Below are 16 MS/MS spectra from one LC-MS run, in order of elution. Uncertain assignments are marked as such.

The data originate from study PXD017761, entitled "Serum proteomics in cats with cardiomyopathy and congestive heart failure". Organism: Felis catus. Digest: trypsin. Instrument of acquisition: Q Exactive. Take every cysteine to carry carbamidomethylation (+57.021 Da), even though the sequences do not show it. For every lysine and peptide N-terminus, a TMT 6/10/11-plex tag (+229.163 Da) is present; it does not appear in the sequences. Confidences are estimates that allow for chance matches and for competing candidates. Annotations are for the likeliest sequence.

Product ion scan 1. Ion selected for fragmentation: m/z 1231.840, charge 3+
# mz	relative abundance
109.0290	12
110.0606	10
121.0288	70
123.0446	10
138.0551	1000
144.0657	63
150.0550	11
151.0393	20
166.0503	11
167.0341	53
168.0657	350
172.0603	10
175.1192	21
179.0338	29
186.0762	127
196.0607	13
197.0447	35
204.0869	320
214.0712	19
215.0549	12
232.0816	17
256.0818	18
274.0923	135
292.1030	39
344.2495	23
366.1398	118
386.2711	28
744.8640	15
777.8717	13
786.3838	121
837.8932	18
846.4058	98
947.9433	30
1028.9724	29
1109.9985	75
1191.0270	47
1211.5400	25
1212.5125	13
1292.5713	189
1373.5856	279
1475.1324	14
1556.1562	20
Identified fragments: 175.1192 [y1 +R], 386.2711 [b1 +R], 138.0551 [ox HexNAc fragment], 144.0657 [ox HexNAc fragment], 168.0657 [ox HexNAc-2H2O], 186.0762 [ox HexNAc-H2O], 204.0869 [ox HexNAc], 274.0923 [ox NeuAc-H2O], 292.1030 [ox NeuAc], 366.1398 [ox HexHexNAc], 744.8640 [Y0^2], 846.4058 [Y1^2], 947.9433 [Y2^2], 1028.9724 [Y3^2], 1109.9985 [Y4^2], 1191.0270 [Y5^2]
Putative IDs:
- RPGN(+2204.77)YSCSYR (probable, 90%)
Share of listed intensity explained: 70%; Order not shown by the fragments: P2-Y9

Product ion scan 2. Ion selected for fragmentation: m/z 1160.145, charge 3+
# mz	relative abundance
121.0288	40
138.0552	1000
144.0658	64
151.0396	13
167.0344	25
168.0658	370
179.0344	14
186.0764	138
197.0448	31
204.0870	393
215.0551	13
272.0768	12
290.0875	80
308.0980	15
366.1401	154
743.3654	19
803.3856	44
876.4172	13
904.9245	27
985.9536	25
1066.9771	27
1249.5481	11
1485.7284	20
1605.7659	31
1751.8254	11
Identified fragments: no assignments
Putative IDs: not identified

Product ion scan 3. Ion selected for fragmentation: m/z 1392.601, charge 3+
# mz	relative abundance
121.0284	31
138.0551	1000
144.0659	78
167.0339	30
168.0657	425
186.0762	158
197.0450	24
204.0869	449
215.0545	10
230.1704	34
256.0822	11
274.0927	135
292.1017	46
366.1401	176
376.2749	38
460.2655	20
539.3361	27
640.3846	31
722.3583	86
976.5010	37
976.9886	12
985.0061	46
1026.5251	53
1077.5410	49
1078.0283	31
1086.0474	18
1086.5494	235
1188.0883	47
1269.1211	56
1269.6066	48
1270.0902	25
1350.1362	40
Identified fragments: 376.2749 [y1 +K], 539.3361 [y2 +Y], 640.3846 [y3 +T], 460.2655 [b2 +TE], 722.3583 [b4 +FD], 138.0551 [ox HexNAc fragment], 144.0659 [ox HexNAc fragment], 168.0657 [ox HexNAc-2H2O], 186.0762 [ox HexNAc-H2O], 204.0869 [ox HexNAc], 274.0927 [ox NeuAc-H2O], 292.1017 [ox NeuAc], 366.1401 [ox HexHexNAc], 985.0061 [Y0^2], 1086.5494 [Y1^2], 1188.0883 [Y2^2], 1269.1211 [Y3^2], 1350.1362 [Y4^2], 230.1704 [tag ion]
Putative IDs:
- TEFDHNEN(+2204.77)ITYK picked at isotope +2 (probable, 90%)
Share of listed intensity explained: 89%; Order not shown by the fragments: T1-E2, F3-D4, H5-I9

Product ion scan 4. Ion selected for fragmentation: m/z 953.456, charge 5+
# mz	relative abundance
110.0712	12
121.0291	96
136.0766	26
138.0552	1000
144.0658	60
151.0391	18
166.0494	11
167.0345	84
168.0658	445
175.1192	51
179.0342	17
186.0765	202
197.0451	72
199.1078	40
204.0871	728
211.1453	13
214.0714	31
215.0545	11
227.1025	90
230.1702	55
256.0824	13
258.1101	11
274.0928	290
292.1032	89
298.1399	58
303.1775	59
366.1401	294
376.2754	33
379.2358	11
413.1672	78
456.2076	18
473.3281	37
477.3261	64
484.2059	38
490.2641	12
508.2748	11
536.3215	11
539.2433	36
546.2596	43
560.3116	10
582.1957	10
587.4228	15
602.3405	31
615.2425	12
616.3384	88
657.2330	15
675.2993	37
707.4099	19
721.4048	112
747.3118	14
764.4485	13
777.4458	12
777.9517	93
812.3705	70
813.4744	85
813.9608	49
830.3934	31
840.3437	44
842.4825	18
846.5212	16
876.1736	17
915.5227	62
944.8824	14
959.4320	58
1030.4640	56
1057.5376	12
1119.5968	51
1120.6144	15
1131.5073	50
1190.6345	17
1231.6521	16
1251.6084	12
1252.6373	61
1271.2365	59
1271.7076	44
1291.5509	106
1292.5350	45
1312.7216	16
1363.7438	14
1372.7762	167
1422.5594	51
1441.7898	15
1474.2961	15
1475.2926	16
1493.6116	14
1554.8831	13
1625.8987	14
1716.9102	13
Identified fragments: 376.2754 [y1 +K], 477.3261 [y2 +T], 587.4228 [b1 +K], 846.5212 [b3 +VC], 536.3215 [b5^2 +PQ], 1231.6521 [b6 +C], 616.3384 [b6^2], 1441.7898 [b8 +PL], 721.4048 [b8^2], 1554.8831 [b9 +L], 777.9517 [b9^2], 1625.8987 [b10 +A], 813.4744 [b10^2], 138.0552 [ox HexNAc fragment], 144.0658 [ox HexNAc fragment], 168.0658 [ox HexNAc-2H2O], 186.0765 [ox HexNAc-H2O], 204.0871 [ox HexNAc], 274.0928 [ox NeuAc-H2O], 292.1032 [ox NeuAc], 366.1401 [ox HexHexNAc], 657.2330 [ox HexHexNAcNeuAc], 915.5227 [Y1^3], 1271.2365 [Y0^2], 1372.7762 [Y1^2], 1474.2961 [Y2^2], 211.1453 [int(PL)], 230.1702 [tag ion]
Putative IDs:
- KVCPQCPLLAPLNDTK plus an N-glycan near 2222 Da; its composition is open (probable, 90%)

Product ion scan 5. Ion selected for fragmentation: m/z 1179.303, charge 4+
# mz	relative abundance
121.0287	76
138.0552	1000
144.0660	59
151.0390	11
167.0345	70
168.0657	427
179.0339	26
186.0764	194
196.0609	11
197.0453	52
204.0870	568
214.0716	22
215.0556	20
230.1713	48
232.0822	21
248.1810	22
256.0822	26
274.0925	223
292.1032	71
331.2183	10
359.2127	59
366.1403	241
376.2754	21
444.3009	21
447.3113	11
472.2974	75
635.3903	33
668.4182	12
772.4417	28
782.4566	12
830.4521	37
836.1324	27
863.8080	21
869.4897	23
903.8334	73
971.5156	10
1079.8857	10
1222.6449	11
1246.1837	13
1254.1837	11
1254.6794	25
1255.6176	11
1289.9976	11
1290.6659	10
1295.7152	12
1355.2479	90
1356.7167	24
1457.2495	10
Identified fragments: 376.2754 [y1 +K], 447.3113 [y2 +A], 635.3903 [y4 +ST], 772.4417 [y5 +H], 359.2127 [b1 +E], 472.2974 [b2 +I], 668.4182 [b4 +PV], 782.4566 [b5 +N], 869.4897 [b6 +S], 971.5156 [b16-17^2], 331.2183 [a1], 444.3009 [a2], 138.0552 [ox HexNAc fragment], 144.0660 [ox HexNAc fragment], 168.0657 [ox HexNAc-2H2O], 186.0764 [ox HexNAc-H2O], 204.0870 [ox HexNAc], 274.0925 [ox NeuAc-H2O], 292.1032 [ox NeuAc], 366.1403 [ox HexHexNAc], 836.1324 [Y0^3], 903.8334 [Y1^3], 1355.2479 [Y1^2], 230.1713 [tag ion]
Putative IDs:
- EIPVNSPELEVALNHSTAK carrying about 2206 Da of N-glycan of unsettled composition, taking the precursor as the M+2 isotope peak (probable, 90%)

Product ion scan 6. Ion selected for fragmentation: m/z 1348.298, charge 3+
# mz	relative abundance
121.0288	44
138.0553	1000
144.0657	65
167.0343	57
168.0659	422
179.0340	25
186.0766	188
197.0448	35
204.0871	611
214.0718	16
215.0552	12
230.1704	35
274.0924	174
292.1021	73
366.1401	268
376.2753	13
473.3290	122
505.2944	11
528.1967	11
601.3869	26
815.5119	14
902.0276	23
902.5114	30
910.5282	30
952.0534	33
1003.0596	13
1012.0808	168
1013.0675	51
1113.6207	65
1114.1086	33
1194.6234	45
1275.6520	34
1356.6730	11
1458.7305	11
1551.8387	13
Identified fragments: 376.2753 [y1 +K], 473.3290 [y2 +P], 601.3869 [y3 +Q], 815.5119 [y5 +TI], 505.2944 [b2 +FQ], 138.0553 [ox HexNAc fragment], 144.0657 [ox HexNAc fragment], 168.0659 [ox HexNAc-2H2O], 186.0766 [ox HexNAc-H2O], 204.0871 [ox HexNAc], 366.1401 [ox HexHexNAc], 528.1967 [ox Hex2HexNAc], 910.5282 [Y0^2], 1012.0808 [Y1^2], 1113.6207 [Y2^2], 1275.6520 [Y4^2], 230.1704 [tag ion]
Putative IDs:
- FQSSVNLTIQPK carrying about 2223 Da of N-glycan of unsettled composition (probable, 90%)

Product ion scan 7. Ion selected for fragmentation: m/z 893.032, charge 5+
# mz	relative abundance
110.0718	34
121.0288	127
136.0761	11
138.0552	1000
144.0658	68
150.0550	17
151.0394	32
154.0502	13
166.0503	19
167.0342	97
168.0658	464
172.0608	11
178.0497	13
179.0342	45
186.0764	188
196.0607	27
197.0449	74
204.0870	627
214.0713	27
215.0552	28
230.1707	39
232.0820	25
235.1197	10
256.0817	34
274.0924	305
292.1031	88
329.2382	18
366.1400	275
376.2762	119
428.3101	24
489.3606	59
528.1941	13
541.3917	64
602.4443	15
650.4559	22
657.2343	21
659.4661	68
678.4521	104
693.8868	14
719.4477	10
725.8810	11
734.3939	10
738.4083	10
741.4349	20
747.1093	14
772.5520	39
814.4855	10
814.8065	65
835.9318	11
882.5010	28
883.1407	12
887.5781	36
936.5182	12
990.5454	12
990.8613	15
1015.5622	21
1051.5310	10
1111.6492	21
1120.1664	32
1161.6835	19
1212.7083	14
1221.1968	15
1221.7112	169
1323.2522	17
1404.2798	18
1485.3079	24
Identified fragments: 376.2762 [y1 +K], 489.3606 [y2 +I], 602.4443 [y3 +L], 659.4661 [y4 +G], 772.5520 [y5 +I], 887.5781 [y6 +D], 329.2382 [b1 +V], 428.3101 [b2 +V], 541.3917 [b3 +L], 678.4521 [b4 +H], 734.3939 [b11^2], 725.8810 [b11-17^2], 650.4559 [a4], 138.0552 [ox HexNAc fragment], 144.0658 [ox HexNAc fragment], 168.0658 [ox HexNAc-2H2O], 186.0764 [ox HexNAc-H2O], 204.0870 [ox HexNAc], 274.0924 [ox NeuAc-H2O], 292.1031 [ox NeuAc], 366.1400 [ox HexHexNAc], 528.1941 [ox Hex2HexNAc], 657.2343 [ox HexHexNAcNeuAc], 747.1093 [Y0^3], 814.8065 [Y1^3], 882.5010 [Y2^3], 936.5182 [Y3^3], 1120.1664 [Y0^2], 1221.7112 [Y1^2], 1323.2522 [Y2^2], 1404.2798 [Y3^2], 1485.3079 [Y4^2], 235.1197 [int(HP)], 110.0718 [Imm-H], 136.0761 [Imm-Y], 230.1707 [tag ion]
Putative IDs:
- VVLHPNYSNVDIGLIK carrying about 2222 Da of N-glycan of unsettled composition (probable, 90%)

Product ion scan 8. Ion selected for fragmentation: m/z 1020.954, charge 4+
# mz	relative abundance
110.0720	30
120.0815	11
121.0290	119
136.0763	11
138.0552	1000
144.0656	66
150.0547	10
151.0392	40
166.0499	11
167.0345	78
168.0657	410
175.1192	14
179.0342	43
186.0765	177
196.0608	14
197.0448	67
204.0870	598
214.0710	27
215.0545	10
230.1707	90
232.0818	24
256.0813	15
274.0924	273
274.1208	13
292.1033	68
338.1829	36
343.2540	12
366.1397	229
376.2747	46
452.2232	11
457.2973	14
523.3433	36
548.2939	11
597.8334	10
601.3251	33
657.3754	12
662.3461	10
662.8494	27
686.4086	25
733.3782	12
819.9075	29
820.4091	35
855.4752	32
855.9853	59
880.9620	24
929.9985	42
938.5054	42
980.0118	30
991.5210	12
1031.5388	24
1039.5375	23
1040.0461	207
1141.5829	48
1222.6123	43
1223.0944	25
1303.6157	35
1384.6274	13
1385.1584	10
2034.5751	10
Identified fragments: 376.2747 [y1 +K], 523.3433 [y2 +F], 686.4086 [y3 +Y], 343.2540 [b1 +L], 457.2973 [b2 +N], 657.3754 [b4 +AE], 138.0552 [ox HexNAc fragment], 144.0656 [ox HexNAc fragment], 168.0657 [ox HexNAc-2H2O], 186.0765 [ox HexNAc-H2O], 204.0870 [ox HexNAc], 274.0924 [ox NeuAc-H2O], 292.1033 [ox NeuAc], 366.1397 [ox HexHexNAc], 938.5054 [Y0^2], 1040.0461 [Y1^2], 1141.5829 [Y2^2], 1222.6123 [Y3^2], 120.0815 [Imm-F], 136.0763 [Imm-Y], 230.1707 [tag ion]
Putative IDs:
- LNAENN(+2204.77)GTFYFK (probable, 90%)
Share of listed intensity explained: 76%; Order not shown by the fragments: A3-E4, N5-F9

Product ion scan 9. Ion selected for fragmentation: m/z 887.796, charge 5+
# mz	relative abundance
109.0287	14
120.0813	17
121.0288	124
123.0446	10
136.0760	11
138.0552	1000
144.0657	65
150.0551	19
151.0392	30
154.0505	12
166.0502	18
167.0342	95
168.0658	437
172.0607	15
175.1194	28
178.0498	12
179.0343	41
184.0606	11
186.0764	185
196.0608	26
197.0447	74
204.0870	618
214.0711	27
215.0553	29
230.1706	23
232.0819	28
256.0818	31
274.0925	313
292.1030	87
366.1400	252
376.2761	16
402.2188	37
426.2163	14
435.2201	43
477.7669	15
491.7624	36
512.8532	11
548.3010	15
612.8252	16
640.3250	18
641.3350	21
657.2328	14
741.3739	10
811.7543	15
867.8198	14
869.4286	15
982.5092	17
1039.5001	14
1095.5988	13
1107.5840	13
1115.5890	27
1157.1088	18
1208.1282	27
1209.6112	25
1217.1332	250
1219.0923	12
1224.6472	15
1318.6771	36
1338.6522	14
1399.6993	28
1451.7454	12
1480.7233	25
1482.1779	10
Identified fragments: 175.1194 [y1 +R], 402.2188 [b2 +GD], 640.3250 [b4 +TH], 741.3739 [b5 +T], 869.4286 [b6 +Q], 435.2201 [b6^2], 982.5092 [b7 +I], 491.7624 [b7^2], 1095.5988 [b8 +L], 548.3010 [b8^2], 1224.6472 [b9 +E], 612.8252 [b9^2], 641.3350 [b10^2 +G], 426.2163 [b6-18^2], 138.0552 [ox HexNAc fragment], 144.0657 [ox HexNAc fragment], 168.0658 [ox HexNAc-2H2O], 186.0764 [ox HexNAc-H2O], 204.0870 [ox HexNAc], 274.0925 [ox NeuAc-H2O], 292.1030 [ox NeuAc], 366.1400 [ox HexHexNAc], 657.2328 [ox HexHexNAcNeuAc], 811.7543 [Y1^3], 1115.5890 [Y0^2], 1217.1332 [Y1^2], 1318.6771 [Y2^2], 1399.6993 [Y3^2], 1480.7233 [Y4^2], 120.0813 [Imm-F], 230.1706 [tag ion]
Putative IDs:
- GDTHTQILEGLGFN(+2204.77)LTER (probable, 90%)
Share of listed intensity explained: 82%; Order not shown by the fragments: G1-D2, T3-H4, L11-E17

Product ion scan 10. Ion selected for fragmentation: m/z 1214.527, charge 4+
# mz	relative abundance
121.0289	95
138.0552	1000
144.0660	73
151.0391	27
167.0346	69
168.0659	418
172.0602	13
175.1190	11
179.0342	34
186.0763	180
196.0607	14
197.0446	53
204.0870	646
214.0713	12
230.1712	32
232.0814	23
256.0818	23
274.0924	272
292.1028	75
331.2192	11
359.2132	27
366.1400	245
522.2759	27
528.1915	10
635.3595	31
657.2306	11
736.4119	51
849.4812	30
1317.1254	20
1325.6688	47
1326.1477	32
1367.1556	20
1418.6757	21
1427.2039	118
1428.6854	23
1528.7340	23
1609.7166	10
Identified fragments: 175.1190 [y1 +R], 359.2132 [b1 +E], 522.2759 [b2 +Y], 635.3595 [b3 +L], 736.4119 [b4 +T], 331.2192 [a1], 138.0552 [ox HexNAc fragment], 144.0660 [ox HexNAc fragment], 168.0659 [ox HexNAc-2H2O], 186.0763 [ox HexNAc-H2O], 204.0870 [ox HexNAc], 274.0924 [ox NeuAc-H2O], 292.1028 [ox NeuAc], 366.1400 [ox HexHexNAc], 528.1915 [ox Hex2HexNAc], 657.2306 [ox HexHexNAcNeuAc], 1427.2039 [Y1^2], 1528.7340 [Y2^2], 230.1712 [tag ion]
Putative IDs:
- EYLTIGNQCVYNSSYLNVQR, carrying an N-glycan of composition HexNAc4Hex5NeuAc2 (+2204.772 Da) at an undetermined site (probable, 90%)

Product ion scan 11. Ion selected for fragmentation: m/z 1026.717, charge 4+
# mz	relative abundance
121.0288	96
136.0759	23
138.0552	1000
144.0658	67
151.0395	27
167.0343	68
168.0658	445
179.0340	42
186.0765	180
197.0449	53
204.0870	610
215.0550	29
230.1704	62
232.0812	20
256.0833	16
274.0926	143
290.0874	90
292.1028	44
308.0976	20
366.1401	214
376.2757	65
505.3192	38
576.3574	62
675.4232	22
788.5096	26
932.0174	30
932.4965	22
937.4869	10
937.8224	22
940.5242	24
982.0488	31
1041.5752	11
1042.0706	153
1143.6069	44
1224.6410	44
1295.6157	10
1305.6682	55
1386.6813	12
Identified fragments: 376.2757 [y1 +K], 505.3192 [y2 +E], 576.3574 [y3 +A], 675.4232 [y4 +V], 788.5096 [y5 +L], 138.0552 [ox HexNAc fragment], 144.0658 [ox HexNAc fragment], 168.0658 [ox HexNAc-2H2O], 186.0765 [ox HexNAc-H2O], 204.0870 [ox HexNAc], 366.1401 [ox HexHexNAc], 940.5242 [Y0^2], 1042.0706 [Y1^2], 1143.6069 [Y2^2], 1224.6410 [Y3^2], 1305.6682 [Y4^2], 1386.6813 [Y5^2], 230.1704 [tag ion]
Putative IDs:
- GNQSLFTDLVAEK plus an N-glycan near 2223 Da; its composition is open, taking the precursor as the M+1 isotope peak (probable, 90%)

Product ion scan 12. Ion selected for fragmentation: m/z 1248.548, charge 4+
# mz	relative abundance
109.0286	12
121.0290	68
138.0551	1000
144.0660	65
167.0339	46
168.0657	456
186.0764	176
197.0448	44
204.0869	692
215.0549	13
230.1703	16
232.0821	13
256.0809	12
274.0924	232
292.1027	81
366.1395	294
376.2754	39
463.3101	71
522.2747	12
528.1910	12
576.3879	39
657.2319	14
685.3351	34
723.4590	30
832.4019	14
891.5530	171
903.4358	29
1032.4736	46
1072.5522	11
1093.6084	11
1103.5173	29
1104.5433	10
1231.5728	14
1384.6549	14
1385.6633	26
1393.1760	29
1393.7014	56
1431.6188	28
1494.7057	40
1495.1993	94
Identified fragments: 376.2754 [y1 +K], 463.3101 [y2 +S], 576.3879 [y3 +I], 723.4590 [y4 +F], 891.5530 [y6 +PA], 1093.6084 [y8 +SD], 522.2747 [b2 +EY], 685.3351 [b3 +Y], 832.4019 [b4 +F], 903.4358 [b5 +A], 1032.4736 [b6 +E], 1103.5173 [b7 +A], 1231.5728 [b8 +Q], 138.0551 [ox HexNAc fragment], 144.0660 [ox HexNAc fragment], 168.0657 [ox HexNAc-2H2O], 186.0764 [ox HexNAc-H2O], 204.0869 [ox HexNAc], 274.0924 [ox NeuAc-H2O], 292.1027 [ox NeuAc], 366.1395 [ox HexHexNAc], 528.1910 [ox Hex2HexNAc], 657.2319 [ox HexHexNAcNeuAc], 1393.1760 [Y0^2], 1494.7057 [Y1^2], 230.1703 [tag ion], 1495.1993 [Y1^2 iso1]
Putative IDs:
- EYYFAEAQEAN(+2204.77)FSDPAFISK picked at isotope +1 (probable, 90%)
Share of listed intensity explained: 91%; Order not shown by the fragments: E1-Y2, E9-F12, S13-D14, P15-A16

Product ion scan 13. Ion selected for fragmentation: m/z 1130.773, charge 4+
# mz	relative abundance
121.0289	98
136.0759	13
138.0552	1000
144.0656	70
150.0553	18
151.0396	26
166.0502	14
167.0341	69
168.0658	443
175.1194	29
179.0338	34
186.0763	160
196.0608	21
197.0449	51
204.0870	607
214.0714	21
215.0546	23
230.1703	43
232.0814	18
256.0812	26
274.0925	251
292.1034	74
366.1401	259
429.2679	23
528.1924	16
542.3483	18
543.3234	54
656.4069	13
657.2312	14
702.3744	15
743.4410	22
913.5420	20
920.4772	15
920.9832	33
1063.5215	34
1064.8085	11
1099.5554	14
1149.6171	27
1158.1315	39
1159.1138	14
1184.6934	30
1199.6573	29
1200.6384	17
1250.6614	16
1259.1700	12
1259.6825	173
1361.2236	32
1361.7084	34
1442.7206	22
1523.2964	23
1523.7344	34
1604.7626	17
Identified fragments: 175.1194 [y1 +R], 543.3234 [y5], 656.4069 [y6 +L], 743.4410 [y7 +S], 913.5420 [y9 +GL], 1184.6934 [y12 +TGL], 429.2679 [b3 +AGA], 542.3483 [b4 +L], 702.3744 [b5 +C], 1442.7206 [b13-17], 138.0552 [ox HexNAc fragment], 144.0656 [ox HexNAc fragment], 168.0658 [ox HexNAc-2H2O], 186.0763 [ox HexNAc-H2O], 204.0870 [ox HexNAc], 274.0925 [ox NeuAc-H2O], 292.1034 [ox NeuAc], 366.1401 [ox HexHexNAc], 528.1924 [ox Hex2HexNAc], 657.2312 [ox HexHexNAcNeuAc], 1158.1315 [Y0^2], 1259.6825 [Y1^2], 1361.2236 [Y2^2], 230.1703 [tag ion]
Putative IDs:
- AGALCLSNDTGLGLSLPASLR, glycosylated (about 2205 Da of glycan, composition uncertain) (probable, 90%)

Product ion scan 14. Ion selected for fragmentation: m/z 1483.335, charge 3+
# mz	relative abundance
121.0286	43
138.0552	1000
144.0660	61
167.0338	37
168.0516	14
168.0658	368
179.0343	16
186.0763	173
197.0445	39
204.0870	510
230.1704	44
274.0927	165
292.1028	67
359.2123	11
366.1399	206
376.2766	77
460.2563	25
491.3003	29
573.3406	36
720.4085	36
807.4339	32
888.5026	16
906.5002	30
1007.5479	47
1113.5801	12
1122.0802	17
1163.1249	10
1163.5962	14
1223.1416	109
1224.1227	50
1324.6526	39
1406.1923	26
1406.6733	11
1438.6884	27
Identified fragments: 376.2766 [y1 +K], 491.3003 [y2 +D], 359.2123 [b1 +E], 460.2563 [b2 +T], 573.3406 [b3 +L], 720.4085 [b4 +F], 807.4339 [b5 +S], 906.5002 [b6 +V], 1007.5479 [b7 +T], 888.5026 [b6-18], 138.0552 [ox HexNAc fragment], 144.0660 [ox HexNAc fragment], 168.0658 [ox HexNAc-2H2O], 186.0763 [ox HexNAc-H2O], 204.0870 [ox HexNAc], 274.0927 [ox NeuAc-H2O], 292.1028 [ox NeuAc], 366.1399 [ox HexHexNAc], 1223.1416 [Y1^2], 1324.6526 [Y2^2], 230.1704 [tag ion]
Putative IDs:
- ETLFSVTPGLN(+2204.77)MTMDK picked at isotope +1 (probable, 90%)
Share of listed intensity explained: 91%; Order not shown by the fragments: P8-M14

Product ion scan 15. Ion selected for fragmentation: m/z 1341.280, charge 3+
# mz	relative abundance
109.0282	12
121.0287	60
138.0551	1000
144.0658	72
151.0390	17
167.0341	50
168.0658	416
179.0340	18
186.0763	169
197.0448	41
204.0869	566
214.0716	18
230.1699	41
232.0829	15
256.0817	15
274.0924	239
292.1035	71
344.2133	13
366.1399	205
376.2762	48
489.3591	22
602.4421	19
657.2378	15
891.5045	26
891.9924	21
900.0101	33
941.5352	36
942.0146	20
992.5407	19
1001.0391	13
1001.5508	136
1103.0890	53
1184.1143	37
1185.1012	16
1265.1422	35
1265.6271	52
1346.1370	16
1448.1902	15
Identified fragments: 376.2762 [y1 +K], 489.3591 [y2 +L], 602.4421 [y3 +L], 344.2133 [b1 +N], 138.0551 [ox HexNAc fragment], 144.0658 [ox HexNAc fragment], 168.0658 [ox HexNAc-2H2O], 186.0763 [ox HexNAc-H2O], 204.0869 [ox HexNAc], 366.1399 [ox HexHexNAc], 900.0101 [Y0^2], 1001.5508 [Y1^2], 1103.0890 [Y2^2], 1184.1143 [Y3^2], 1265.1422 [Y4^2], 230.1699 [tag ion]
Putative IDs:
- NTNFNFTELLK plus an N-glycan near 2223 Da; its composition is open (probable, 90%)

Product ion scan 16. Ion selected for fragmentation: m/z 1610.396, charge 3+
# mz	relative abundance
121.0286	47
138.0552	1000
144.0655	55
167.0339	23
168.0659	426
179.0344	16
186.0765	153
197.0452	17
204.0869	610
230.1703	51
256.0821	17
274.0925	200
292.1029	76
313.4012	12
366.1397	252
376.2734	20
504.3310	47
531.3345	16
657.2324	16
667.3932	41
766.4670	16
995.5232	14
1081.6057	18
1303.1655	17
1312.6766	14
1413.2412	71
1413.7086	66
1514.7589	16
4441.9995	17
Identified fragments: no assignments
Putative IDs: unidentified